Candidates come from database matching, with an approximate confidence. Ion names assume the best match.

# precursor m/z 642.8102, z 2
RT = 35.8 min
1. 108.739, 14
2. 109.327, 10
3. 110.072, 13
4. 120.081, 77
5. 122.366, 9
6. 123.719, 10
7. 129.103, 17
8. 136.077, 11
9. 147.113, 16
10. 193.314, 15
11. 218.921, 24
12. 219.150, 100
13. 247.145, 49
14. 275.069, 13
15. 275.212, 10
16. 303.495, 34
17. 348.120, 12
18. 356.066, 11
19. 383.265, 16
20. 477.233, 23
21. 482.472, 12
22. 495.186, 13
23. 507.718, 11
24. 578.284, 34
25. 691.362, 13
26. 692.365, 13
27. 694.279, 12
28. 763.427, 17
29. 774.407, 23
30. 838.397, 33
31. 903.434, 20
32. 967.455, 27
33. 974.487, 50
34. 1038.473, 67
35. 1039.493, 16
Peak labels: 219.150 = a2, 120.081 = imm(F), 1038.473 = y9, 974.487 = y9-CH4SO, 247.145 = b2, 578.284 = y5, 838.397 = y7, 967.455 = y8, 477.233 = y4, 774.407 = y7-CH4SO, 129.103 = y1-H2O, 147.113 = y1, 691.362 = y6
Peptide: VFAEM[Oxidation]ITNTDK
Chance of being right: 99%
Mods: oxidation on M5 | Formula: C55H89N13O20S | Calculated mass: 1283.6068 Da | Intensity explained: 63% | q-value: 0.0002 | Source protein: Apoptosis inhibitor 5 homolog (cass, Q9V431) | Observed mass: 1283.606 Da | Residues the ladder does not order: V1-F2, N8-D10

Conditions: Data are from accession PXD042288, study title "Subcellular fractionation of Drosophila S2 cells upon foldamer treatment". The sample under study is from Drosophila melanogaster. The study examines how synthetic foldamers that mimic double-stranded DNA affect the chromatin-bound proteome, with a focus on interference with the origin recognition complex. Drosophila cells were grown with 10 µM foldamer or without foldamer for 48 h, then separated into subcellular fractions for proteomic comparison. Experimental condition: material: cultured cells; medium: Schneider's Drosophila medium; time: 48 h. enzyme=trypsin. The mass spectrometer used was Q Exactive HF, with HCD as the fragmentation method.